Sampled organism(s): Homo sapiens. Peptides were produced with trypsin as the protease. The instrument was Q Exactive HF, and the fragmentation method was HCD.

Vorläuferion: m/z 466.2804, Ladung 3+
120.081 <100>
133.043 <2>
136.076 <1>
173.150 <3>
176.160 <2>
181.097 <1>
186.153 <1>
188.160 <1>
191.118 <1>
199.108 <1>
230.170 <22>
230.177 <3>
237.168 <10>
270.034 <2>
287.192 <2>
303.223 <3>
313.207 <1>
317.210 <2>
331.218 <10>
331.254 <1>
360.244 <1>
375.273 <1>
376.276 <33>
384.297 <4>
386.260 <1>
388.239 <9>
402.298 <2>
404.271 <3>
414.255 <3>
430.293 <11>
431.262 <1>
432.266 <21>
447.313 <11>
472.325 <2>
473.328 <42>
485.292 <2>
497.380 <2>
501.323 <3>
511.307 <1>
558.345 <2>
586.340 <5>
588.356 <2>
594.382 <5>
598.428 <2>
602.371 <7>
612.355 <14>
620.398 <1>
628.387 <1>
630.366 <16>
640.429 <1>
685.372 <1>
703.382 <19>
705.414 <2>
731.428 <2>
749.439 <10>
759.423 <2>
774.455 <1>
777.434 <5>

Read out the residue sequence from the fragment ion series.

The precursor, m/z 466.2804 with charge state 3+, has neutral mass 1395.819 Da.

y series, reading in from the C-terminus, initial value water plus a proton (19.018):
y1 376.276: +357.258 = K(+229.16)
y2 473.328: +97.052 = P
y3 620.398: +147.070 = F
End of the y ladder to MH+: 776.43 = a gap, left open

The b-ion series, read from the N-terminus, with a start of 1.007 (one proton):
b1 331.218: +330.211 = T with the terminal +229.16
b2 432.266: +101.048 = T
b4 630.366: +198.100 = perhaps P + T (order unknown)
b5 777.434: +147.068 = F
MH+ - H2O - last b ion: 601.38 = a gap, left open

These singly charged ions give only part of the sequence: [+229.1629]-TT[198.100 Da]FFPK[+229.1629].

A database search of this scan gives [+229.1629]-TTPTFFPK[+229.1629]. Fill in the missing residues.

198.100: PT, 198.100 by calculation
Total: 1395.817 Da calculated, 1395.819 Da from the precursor.

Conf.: high
Annotated peaks: y1 (376.276), y2 (473.328), y2^2 (237.168), y3 (620.398), b1 (331.218), b2 (432.266), b4 (630.366), b5 (777.434), b2-H2O (414.255), b3-H2O (511.307), b4-H2O (612.355), b5-H2O (759.423), a1 (303.223), a2 (404.271), a3 (501.323), a4 (602.371), a5 (749.439), TP-H2O internal (181.097), TP internal (199.108), Imm-F (120.081), cleaved tag (230.170)